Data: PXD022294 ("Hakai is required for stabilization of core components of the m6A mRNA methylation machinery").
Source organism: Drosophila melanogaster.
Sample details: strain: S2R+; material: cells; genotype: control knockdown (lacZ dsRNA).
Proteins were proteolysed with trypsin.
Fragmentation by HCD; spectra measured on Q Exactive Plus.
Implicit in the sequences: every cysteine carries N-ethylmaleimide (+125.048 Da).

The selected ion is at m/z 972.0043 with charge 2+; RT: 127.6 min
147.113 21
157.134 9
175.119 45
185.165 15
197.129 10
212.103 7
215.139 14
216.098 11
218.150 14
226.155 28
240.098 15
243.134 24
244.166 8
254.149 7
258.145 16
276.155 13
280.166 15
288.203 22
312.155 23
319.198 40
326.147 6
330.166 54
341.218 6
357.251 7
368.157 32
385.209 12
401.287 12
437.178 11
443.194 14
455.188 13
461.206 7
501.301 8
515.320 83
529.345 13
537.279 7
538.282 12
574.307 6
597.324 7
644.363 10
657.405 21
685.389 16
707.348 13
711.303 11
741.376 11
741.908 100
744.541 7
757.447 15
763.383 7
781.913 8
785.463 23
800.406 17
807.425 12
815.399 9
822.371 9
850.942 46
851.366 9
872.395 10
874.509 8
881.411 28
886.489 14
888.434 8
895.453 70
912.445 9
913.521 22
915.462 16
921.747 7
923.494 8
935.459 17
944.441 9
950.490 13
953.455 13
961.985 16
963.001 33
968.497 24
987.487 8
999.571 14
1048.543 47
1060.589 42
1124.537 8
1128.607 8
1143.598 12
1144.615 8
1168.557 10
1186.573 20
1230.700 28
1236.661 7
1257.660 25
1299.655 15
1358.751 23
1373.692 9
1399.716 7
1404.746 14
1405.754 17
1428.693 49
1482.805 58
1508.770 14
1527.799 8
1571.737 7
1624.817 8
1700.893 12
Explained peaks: y1 (147.113); y2 (218.150); y3 (319.198); y5 (515.320); y6 (644.363); y7 (757.447); y8 (886.489); y9 (999.571); y10 (1128.607); y11 (1257.660); y13 (1482.805); y13(2+) (741.908); y14(2+) (807.425); y15 (1700.893); y15(2+) (850.942); y16(2+) (915.462); b2 (243.134); b3 (330.166); b4 (461.206); b7 (815.399); b8 (944.441); b10 (1186.573); b11 (1299.655); b12 (1428.693); b13(2+) (763.383); b14 (1624.817); b3-H2O (312.155); b4-H2O (443.194); b10-H2O (1168.557); a2 (215.139); precursor-H2O(2+) (963.001); PV internal (197.129); PK internal (226.155); KE internal (258.145); PKEEL internal (597.324)
Sequences that fit:
1) IESMPKEELELEPVTAK (0.99)
Mods: none; Chemical formula: C85H143N19O30S; Calculated monoisotopic mass: 1941.9969 Da; Precursor mass error: -1.5 ppm; Intensity explained: 47%; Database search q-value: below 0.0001; Species: Drosophila melanogaster